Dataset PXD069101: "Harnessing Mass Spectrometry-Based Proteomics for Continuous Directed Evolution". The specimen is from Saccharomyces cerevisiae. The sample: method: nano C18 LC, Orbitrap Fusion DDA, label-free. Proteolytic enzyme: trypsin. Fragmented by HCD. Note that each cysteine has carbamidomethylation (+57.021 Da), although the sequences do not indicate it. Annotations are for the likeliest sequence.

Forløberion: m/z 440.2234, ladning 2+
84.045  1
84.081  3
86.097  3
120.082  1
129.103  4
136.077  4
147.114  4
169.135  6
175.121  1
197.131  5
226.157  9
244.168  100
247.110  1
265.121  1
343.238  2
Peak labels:
ion	m/z
imm L/I	86.097
y1	175.121
imm Q-NH3	84.045
imm F	120.082
Possible sequences:
1) QNSDFLR (tentative, 60%)
2) none of these (tentative, 40%)
Observed mass: 878.432 Da